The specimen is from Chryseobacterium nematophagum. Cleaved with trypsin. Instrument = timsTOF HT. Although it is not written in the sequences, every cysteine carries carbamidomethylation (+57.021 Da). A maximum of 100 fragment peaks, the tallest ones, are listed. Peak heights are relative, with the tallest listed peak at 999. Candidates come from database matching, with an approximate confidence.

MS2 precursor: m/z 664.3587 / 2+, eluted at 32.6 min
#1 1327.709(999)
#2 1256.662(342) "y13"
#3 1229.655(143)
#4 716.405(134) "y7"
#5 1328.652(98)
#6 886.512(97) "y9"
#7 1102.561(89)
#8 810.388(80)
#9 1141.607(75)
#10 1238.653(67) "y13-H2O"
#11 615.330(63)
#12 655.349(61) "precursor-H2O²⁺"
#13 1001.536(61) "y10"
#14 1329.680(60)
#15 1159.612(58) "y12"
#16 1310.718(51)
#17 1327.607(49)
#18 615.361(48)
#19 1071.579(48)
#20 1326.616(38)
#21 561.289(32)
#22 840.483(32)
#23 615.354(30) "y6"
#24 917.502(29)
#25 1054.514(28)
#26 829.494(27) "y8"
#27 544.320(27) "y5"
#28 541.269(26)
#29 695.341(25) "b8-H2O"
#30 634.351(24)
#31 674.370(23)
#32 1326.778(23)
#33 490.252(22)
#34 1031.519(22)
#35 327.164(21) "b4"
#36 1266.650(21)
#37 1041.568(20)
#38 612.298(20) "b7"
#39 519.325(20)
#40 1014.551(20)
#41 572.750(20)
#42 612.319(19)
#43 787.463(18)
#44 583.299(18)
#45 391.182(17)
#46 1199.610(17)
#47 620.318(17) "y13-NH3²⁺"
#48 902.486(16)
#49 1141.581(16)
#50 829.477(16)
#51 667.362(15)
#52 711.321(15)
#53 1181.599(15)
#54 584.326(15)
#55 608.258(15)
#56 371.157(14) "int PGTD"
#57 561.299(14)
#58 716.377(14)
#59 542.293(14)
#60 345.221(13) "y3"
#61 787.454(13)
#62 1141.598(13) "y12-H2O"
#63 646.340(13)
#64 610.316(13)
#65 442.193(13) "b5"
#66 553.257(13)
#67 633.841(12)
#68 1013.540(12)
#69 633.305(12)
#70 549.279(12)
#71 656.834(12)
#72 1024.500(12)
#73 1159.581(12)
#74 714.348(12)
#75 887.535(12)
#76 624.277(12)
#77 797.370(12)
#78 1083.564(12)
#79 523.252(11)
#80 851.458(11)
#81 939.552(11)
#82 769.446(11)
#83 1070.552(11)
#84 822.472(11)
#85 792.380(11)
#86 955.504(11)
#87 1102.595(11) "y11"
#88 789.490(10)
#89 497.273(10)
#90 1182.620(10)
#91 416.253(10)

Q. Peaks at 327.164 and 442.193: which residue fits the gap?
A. The distance between the peaks is 115.029, which fits the residue mass of aspartate (D), 115.027.

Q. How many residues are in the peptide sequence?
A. 14 residues in total.

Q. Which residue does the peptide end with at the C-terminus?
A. Residue: arginine (R).

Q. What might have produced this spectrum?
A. APGTDGLTAQALGR (near certain)

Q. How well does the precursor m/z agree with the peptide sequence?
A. m/z calculated: 664.3519. Resulting error: +10.3 ppm.

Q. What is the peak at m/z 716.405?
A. mz=716.405; ion=y7; description=the last 7 residues (TAQALGR), charge 1+

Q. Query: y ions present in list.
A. y3, y5, y6, y7, y8, y9, y10, y11, y12 and y13.